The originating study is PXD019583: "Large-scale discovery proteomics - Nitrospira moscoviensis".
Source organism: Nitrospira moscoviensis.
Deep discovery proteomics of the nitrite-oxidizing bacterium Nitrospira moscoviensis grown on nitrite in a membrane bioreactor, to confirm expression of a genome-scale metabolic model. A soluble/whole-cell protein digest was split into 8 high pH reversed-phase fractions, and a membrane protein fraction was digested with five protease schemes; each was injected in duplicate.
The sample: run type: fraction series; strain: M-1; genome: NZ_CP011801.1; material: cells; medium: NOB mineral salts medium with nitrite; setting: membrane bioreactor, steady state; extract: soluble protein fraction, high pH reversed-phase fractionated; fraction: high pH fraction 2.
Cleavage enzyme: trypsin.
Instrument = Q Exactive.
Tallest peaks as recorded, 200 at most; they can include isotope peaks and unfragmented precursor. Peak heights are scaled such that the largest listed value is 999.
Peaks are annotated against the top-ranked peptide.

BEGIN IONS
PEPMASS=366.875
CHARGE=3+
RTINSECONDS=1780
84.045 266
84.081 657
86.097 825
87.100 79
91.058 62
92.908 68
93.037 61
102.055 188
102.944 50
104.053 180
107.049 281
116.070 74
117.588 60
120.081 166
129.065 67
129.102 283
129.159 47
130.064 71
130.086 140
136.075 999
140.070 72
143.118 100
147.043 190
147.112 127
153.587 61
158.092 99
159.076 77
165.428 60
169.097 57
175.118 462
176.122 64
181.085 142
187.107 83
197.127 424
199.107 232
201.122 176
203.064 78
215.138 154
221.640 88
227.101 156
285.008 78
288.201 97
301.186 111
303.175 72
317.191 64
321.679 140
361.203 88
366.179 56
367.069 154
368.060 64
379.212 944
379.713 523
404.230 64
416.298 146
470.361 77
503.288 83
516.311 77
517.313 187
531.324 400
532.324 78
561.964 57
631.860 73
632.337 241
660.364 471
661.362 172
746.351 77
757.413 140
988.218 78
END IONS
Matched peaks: 175.118 y_1 +R, 288.201 y_2 +L, 416.298 y_3 +K, 531.324 y_4 +D, 660.364 y_5 +E, 757.413 y_6 +P, 379.212 y_6^2+, 158.092 y_1-NH3, 321.679 y_5-H2O^2+, 102.055 a_1, 215.138 a_2, 361.203 precursor-NH3^3+, 84.045 imm. E-H2O, 84.081 imm. K-NH3, 86.097 imm. L/I, 87.100 imm. L/I iso1, 176.122 y_1 iso1, 379.713 y_6^2+ iso1, 532.324 y_4 iso1, 661.362 y_5 iso1
Best hit: ELVPEDKLR (prob. 0.99)
PTMs: none; Explained intensity: 49%; Bond coverage: 6 of 8; Protein match: DNA-directed RNA polymerase subunit beta' (rpoC, A0A0K2G9J9); Position in protein: 158-166; Organism: Nitrospira moscoviensis; Order taken from the database: E1-V3